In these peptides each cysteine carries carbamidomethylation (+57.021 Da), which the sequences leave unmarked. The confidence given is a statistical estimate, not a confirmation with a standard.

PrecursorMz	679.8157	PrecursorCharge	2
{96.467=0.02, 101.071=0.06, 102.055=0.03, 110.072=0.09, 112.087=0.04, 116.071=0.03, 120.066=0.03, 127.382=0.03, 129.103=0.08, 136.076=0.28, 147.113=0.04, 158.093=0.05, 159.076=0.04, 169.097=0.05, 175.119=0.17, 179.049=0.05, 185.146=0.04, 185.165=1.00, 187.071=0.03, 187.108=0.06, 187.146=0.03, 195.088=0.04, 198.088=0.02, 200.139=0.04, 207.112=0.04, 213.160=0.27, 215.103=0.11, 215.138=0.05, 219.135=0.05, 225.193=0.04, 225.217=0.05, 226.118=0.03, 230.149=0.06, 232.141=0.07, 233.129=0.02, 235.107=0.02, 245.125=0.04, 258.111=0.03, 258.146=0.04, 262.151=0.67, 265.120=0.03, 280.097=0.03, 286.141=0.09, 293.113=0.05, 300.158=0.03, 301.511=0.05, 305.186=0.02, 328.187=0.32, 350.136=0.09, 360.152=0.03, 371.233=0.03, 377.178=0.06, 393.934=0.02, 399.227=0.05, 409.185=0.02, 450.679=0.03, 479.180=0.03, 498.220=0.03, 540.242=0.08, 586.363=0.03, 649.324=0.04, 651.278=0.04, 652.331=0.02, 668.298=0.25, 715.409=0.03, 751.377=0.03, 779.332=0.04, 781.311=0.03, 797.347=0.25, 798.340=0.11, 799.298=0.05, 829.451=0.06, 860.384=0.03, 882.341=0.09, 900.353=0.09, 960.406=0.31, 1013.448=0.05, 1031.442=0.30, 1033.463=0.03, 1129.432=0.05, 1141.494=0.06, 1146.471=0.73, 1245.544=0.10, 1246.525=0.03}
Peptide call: IVDAYEQYDSR
Conf.: 99%
Mods: none | Monoisotopic mass: 1357.6150 Da | Matched intensity: 73% | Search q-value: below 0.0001 | Protein's organism: Streptomyces peucetius | Order not shown by the fragments: none
Peaks accounted for: immonium Q at 101.071, immonium E at 102.055, immonium R-NH3 at 112.087, immonium Y at 136.076, y_1-NH3 at 158.093, internal DA-CO at 159.076, y_1 at 175.119, a_2 at 185.165, internal DA at 187.071, internal VD-CO at 187.108, internal AY-CO at 207.112, b_2 at 213.160, internal VD at 215.103, internal AY at 235.107, y_2-NH3 at 245.125, y_2 at 262.151, internal YE-CO at 265.120, internal VDA at 286.141, internal YE at 293.113, b_3 at 328.187, internal DAY at 350.136, y_3-NH3 at 360.152, y_3 at 377.178, b_4 at 399.227, internal DAYE at 479.180, y_4 at 540.242, y_5-NH3 at 651.278, y_5 at 668.298, y_6-H2O at 779.332, y_6 at 797.347, y_7 at 960.406, y_8 at 1031.442, y_9 at 1146.471, y_10 at 1245.544

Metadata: Species sampled: Streptomyces peucetius subsp. caesius. Proteins were proteolysed with trypsin. For these measurements the instrument was Q Exactive HF and fragmentation was done by HCD.